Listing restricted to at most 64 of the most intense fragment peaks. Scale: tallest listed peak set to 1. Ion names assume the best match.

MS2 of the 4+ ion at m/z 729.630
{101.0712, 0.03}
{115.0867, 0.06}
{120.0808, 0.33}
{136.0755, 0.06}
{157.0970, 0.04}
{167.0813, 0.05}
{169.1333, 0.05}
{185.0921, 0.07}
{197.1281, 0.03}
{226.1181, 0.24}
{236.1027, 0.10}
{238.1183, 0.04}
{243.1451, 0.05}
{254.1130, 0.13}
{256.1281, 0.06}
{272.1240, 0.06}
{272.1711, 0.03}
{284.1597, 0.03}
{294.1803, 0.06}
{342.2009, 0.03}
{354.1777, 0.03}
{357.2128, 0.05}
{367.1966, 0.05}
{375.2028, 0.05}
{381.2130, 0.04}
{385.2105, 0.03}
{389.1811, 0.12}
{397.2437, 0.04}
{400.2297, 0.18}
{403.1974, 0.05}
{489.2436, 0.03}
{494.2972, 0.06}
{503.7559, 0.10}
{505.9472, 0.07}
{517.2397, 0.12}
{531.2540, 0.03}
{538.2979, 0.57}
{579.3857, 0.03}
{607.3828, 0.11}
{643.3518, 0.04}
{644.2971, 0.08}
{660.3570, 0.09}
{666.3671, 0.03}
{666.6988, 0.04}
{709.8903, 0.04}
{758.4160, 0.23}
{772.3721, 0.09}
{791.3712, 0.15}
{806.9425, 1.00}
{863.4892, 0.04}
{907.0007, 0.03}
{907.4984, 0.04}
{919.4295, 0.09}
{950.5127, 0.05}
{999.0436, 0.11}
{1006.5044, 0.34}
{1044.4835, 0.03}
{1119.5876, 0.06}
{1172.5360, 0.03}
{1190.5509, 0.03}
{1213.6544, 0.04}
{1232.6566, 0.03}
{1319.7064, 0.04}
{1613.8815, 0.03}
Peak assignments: y2+ at 272.1711, y3+ at 400.2297, y5+ at 643.3518, y8+ at 1006.5044, y8++ at 503.7559, y9+ at 1119.5876, y11+ at 1319.7064, y11++ at 660.3570, y12++ at 709.8903, y13++ at 758.4160, y13+++ at 505.9472, y14++ at 806.9425, y14+++ at 538.2979, y15++ at 863.4892, y16++ at 907.0007, y17++ at 950.5127, y18++ at 999.0436, y18+++ at 666.3671, b3+ at 226.1181, b4+ at 354.1777, b5+ at 517.2397, b9+ at 919.4295, b12+ at 1190.5509, b12-H2O+ at 1172.5360, a2+ at 101.0712, a5+ at 489.2436, internal PS-CO at 157.0970, internal PS-H2O at 167.0813, internal PV-CO at 169.1333, internal PS at 185.0921, internal PV at 197.1281, internal PSA-H2O at 238.1183, internal PSS-H2O at 254.1130, internal PSA at 256.1281, internal PSS at 272.1240, internal PVS at 284.1597, internal PPV at 294.1803, internal PPVS at 381.2130, internal PSSL at 385.2105, internal PQY at 389.1811, internal PVSL at 397.2437, internal PSAF at 403.1974, internal PPVSL at 494.2972, internal PPVSLL at 607.3828, imm(F) at 120.0808, imm(Y) at 136.0755, y18+++ 13C at 666.6988, y16++ 13C at 907.4984
Proposed sequence: GAPQYPSAFPSSLPPVSLLPHEKDQPR
Probability correct: 99%
Mods: none
Calculated mass: 2914.4977 Da
Explained intensity: 85%
Taxon: Mus musculus
Order taken from the database: G1-P3, P6-F9, S17-L18, P20-E22, K23-D24, P26-R27

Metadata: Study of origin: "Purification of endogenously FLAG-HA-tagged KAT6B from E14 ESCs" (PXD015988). Source species: Mus musculus. Sample details: strain: E14 embryonic stem cells; material: nuclear extract; genotype: endogenous N-terminal FLAG-HA-tagged Kat6b; treatment: FLAG affinity purification, bait KAT6B; extract: anti-FLAG pull-down eluate, in-gel trypsin digest. Proteins were digested with trypsin. Mass spectrometer: Orbitrap Fusion Lumos. Fragmentation method: HCD.